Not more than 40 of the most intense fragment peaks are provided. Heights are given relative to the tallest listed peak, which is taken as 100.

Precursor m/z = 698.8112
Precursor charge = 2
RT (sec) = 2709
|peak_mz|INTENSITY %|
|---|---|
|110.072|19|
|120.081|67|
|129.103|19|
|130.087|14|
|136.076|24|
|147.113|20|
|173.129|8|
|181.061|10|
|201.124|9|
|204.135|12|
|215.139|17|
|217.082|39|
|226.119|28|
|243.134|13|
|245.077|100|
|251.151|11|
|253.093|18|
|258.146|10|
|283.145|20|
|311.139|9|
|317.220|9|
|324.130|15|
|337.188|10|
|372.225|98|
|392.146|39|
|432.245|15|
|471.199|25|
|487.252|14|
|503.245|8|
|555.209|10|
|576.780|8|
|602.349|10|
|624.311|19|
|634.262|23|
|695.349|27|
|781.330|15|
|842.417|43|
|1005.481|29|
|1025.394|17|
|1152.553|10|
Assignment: DEFYFAHDPQK - 99%
Formula: C65H85N15O20
Calculated monoisotopic mass: 1395.6095 Da
Error: -1.2 ppm
Bond coverage: 8 of 10
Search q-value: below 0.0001
Protein match: GEO07594p1 (mRpS17, Q9W199)
Position in protein: 41-51
Protein's organism: Drosophila melanogaster
Measured neutral mass: 1395.608 Da
Order not shown by the fragments: D1-E2, P9-Q10
Ions assigned: b2 (245.077), y3 (372.225), immonium F (120.081), y7 (842.417), a2 (217.082), b3 (392.146), y8 (1005.481), internal PQ (226.119), y6 (695.349), internal FAHD (471.199), immonium Y (136.076), y1 (147.113), internal FY-CO (283.145), y5 (624.311), y1-H2O (129.103), immonium H (110.072), internal HD (253.093), b8 (1025.394), internal AHD (324.130), y4 (487.252), y1-NH3 (130.087), y2-NH3 (258.146), b4 (555.209), y9 (1152.553), internal FY (311.139), y8^2 (503.245), y9^2 (576.780)

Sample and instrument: Species sampled: Drosophila melanogaster. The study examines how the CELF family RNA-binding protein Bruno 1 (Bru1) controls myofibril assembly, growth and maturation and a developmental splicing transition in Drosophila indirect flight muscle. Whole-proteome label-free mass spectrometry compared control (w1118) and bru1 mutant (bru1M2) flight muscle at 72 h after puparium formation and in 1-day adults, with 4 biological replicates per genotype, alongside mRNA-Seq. Experimental condition: material: flight muscle. Digestion enzyme: trypsin. The spectra come from Q Exactive HF, and fragmentation was by HCD.